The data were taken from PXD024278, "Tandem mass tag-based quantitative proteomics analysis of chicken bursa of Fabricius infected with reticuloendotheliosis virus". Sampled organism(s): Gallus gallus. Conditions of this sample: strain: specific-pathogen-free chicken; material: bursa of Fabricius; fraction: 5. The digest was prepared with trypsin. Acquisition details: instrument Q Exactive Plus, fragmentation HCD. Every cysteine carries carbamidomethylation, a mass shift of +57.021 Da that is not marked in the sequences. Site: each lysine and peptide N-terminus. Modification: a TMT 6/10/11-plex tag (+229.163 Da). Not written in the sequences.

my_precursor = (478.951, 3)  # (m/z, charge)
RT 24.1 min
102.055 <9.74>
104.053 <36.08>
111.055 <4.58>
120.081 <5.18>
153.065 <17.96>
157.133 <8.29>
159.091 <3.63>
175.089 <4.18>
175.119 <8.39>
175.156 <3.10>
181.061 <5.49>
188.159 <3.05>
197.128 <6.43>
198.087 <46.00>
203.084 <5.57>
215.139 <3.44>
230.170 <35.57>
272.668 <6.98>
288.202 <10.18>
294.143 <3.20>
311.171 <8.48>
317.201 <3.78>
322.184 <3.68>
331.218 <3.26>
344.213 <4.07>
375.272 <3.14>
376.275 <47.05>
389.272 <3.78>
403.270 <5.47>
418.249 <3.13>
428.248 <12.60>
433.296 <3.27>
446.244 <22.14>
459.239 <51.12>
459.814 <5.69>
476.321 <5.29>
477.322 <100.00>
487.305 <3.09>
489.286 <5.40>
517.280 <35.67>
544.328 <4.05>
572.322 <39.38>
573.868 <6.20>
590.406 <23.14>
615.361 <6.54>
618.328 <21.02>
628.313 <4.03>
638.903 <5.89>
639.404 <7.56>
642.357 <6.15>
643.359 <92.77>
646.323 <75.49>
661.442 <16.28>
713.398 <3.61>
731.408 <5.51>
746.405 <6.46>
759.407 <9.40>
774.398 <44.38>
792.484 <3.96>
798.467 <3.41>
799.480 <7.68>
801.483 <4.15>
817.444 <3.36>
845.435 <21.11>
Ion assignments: 376.275 is y1 +K | 477.322 is y2 +T | 590.406 is y3 +I | 661.442 is y4 +A | 792.484 is y5 +M | 344.213 is b1 +N | 459.239 is b2 +D | 572.322 is b3 +I | 643.359 is b4 +A | 774.398 is b5 +M | 845.435 is b6 +A | 544.328 is a3 | 615.361 is a4 | 746.405 is a5 | 817.444 is a6 | 175.089 is int AM-CO | 197.128 is int IT-H2O | 203.084 is int AM | 215.139 is int IT | 104.053 is imm M | 230.170 is cleaved tag
Interpretation: NDIAMAITK
Match confidence: near certain, 99%
Mods: only the fixed ones; Elemental formula: C57[13C]8H113N13[15N]2O18S; Intensity explained: 57%; Organism: Gallus gallus; Observed mass: 1433.831 Da